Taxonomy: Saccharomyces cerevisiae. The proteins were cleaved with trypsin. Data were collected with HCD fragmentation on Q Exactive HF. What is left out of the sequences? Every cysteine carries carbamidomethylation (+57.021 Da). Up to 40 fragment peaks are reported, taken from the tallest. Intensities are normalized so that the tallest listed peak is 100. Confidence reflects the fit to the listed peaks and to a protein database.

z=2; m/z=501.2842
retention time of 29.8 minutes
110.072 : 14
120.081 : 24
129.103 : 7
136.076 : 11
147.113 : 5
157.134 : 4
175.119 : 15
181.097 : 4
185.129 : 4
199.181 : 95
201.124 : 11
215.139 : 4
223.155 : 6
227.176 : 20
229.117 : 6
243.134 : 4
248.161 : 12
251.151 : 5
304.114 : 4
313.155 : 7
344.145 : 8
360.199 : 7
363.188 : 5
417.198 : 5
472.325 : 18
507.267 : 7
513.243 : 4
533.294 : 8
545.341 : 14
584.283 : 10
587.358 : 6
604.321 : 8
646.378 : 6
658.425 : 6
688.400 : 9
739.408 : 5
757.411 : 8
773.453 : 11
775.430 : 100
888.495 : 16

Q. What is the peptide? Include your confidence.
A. IDDISLIGR
Probability correct: 0.99

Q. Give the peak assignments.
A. 175.119 (y1), 201.124 (a2), 229.117 (b2), 344.145 (b3), 545.341 (y5), 658.425 (y6), 773.453 (y7)

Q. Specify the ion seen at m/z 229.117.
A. The ion b2 gives the peak at m/z 229.117; it corresponds to the first 2 residues (ID), charge 1+.

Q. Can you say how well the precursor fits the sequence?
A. The m/z should be 501.2849 in theory, so the error is -1.5 ppm.

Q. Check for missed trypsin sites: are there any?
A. None.

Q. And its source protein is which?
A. DNA polymerase delta small subunit (POL31, P46957), residues 248 to 256.